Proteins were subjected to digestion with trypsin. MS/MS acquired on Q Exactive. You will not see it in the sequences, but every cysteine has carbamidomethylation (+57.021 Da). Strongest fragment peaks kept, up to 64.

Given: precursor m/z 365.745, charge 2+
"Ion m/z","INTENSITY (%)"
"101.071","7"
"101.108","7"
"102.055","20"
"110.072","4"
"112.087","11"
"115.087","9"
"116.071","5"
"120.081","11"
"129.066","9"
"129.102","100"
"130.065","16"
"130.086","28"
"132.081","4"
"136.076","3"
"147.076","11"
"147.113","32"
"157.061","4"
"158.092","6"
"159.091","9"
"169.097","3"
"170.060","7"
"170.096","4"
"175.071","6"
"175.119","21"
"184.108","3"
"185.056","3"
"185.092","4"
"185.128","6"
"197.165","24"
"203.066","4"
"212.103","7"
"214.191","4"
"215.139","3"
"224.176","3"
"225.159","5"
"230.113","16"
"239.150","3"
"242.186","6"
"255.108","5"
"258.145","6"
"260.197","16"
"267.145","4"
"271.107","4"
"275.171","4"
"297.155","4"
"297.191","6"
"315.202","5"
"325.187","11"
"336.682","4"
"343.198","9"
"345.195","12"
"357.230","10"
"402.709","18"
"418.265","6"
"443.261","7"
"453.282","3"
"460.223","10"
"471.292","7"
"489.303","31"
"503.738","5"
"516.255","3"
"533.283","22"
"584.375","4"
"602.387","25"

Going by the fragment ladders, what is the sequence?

The neutral mass calculated from the precursor m/z 365.745 and charge 2+ is 729.475 Da.

Starting from water plus a proton (19.018), the y series reads from the C-terminus:
y1 147.113: +128.095 = K
y2 260.197: +113.084 = L/I
y4 418.265: +158.068 = a mass that would fit A + S, or G + T
y5 489.303: +71.038 = A
y6 602.387: +113.084 = L/I
Final y -> MH+: 128.10 = K

From the N-terminus, the b series, with one proton (1.007) as its origin:
b2 242.186: +241.179 = a mass that would fit K + L/I
b(n) 471.292: +229.106 = a mass that would fit Q + T
b(n) 584.375: +113.083 = L/I
Remainder from the last b ion to MH+ minus water: 128.10 = K

Together the steps give KLA[158.068 Da]LK, with each open stretch written as its mass. Each L may be isoleucine.

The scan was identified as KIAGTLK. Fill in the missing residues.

158.068 = GT (calculated 158.069)
Peptide mass: 729.475 Da (calculated).

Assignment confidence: 0.99
Peak assignments: 147.113 = y1; 260.197 = y2; 418.265 = y4; 489.303 = y5; 602.387 = y6; 242.186 = b2; 471.292 = b5; 584.375 = b6; 129.102 = y1-18; 130.086 = y1-17; 224.176 = b2-18; 225.159 = b2-17; 453.282 = b5-18; 101.108 = a1; 214.191 = a2; 357.230 = parent-17^2; 212.103 = AGT-18 internal; 230.113 = AGT internal; 343.198 = IAGT internal